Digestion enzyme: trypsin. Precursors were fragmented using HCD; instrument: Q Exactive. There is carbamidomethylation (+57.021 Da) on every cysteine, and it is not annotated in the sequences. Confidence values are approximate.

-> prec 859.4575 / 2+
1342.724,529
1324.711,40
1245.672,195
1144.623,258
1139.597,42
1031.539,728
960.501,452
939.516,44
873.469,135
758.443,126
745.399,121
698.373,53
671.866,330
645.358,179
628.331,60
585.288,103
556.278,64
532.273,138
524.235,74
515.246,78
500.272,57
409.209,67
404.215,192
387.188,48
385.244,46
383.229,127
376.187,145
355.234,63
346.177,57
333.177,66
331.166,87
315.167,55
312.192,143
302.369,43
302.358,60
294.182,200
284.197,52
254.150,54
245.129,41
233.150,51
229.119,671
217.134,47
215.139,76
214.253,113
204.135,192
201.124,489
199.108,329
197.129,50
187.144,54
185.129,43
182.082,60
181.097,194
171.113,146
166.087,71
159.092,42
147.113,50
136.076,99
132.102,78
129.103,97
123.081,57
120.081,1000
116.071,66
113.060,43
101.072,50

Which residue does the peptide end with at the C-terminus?
Lysine, written K.

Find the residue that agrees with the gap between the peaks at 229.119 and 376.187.
Observed difference: 147.068. Matching residue: phenylalanine (F). Residue mass: 147.068.

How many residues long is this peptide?
Length: 16 residues.

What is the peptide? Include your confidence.
DLFPTIASDILQAEGK [high]

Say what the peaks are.
immonium F 120.081 | y10 1031.539 | b2 229.119 | y13 1342.724 | a2 201.124 | y9 960.501 | y13²⁺ 671.866 | internal PT 199.108 | y11 1144.623 | internal PTI-H2O 294.182 | y12 1245.672 | internal PT-H2O 181.097 | y4 404.215 | y2 204.135 | y6 645.358 | internal PT-CO 171.113 | b3 376.187 | internal PTI 312.192 | y5 532.273 | y8 873.469 | internal PTIA 383.229 | y7 758.443 | y14²⁺ 745.399 | internal PTIASD 585.288 | y1-H2O 129.103 | y5-NH3 515.246 | internal TI 215.139 | y3 333.177 | b5-H2O 556.278 | internal ILQ 355.234 | y6-NH3 628.331 | internal FPT 346.177 | y3-H2O 315.167 | internal TI-CO 187.144 | y1 147.113 | immonium Q 101.072 | internal TI-H2O 197.129 | y4-NH3 387.188 | internal FP-CO 217.134 | internal IA 185.129 | internal FP 245.129 | y13-H2O 1324.711

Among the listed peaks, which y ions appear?
y1, y2, y3, y4, y5, y6, y7, y8, y9, y10, y11, y12, y13 and y14.

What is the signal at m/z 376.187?
m/z 376.187, ion b3, the first 3 residues (DLF), charge 1+.